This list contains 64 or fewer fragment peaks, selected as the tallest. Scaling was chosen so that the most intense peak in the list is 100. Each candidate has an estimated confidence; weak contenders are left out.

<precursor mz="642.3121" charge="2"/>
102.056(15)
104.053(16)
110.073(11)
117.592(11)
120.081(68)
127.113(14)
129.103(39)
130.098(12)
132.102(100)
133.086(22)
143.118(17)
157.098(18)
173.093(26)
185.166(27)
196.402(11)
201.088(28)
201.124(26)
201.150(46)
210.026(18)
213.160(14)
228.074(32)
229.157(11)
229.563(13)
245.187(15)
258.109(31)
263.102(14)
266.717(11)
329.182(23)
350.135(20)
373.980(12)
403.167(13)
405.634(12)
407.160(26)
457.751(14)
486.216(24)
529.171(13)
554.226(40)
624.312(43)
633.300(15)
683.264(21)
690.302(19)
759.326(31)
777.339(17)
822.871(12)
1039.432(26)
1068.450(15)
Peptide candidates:
  AEGVEFGSFDIL (confidence 99%)
Modifications: none
Calculated mass: 1282.6081 Da
Intensity explained: 41%
Bonds covered: 8 of 11
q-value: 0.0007
Protein: Thioredoxin domain-containing protein (AXG93_17s1020, A0A176VHX6)
Position in protein: 198-209
Specificity: one end was not made by the enzyme
Order not fixed by the main ion series: A1-E2, V4-E5, F9-D10
Fragment assignments:
102.056: E immonium
120.081: F immonium
132.102: y1
173.093: a2
201.088: b2
245.187: y2
258.109: b3
350.135: int SFD
486.216: b5
633.300: b6
690.302: b7
759.326: b8-18
777.339: b8
1039.432: b10

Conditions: The sample analysed here came from Marchantia polymorpha. The protein sample was treated with trypsin for digestion. Instrument: Q Exactive, HCD.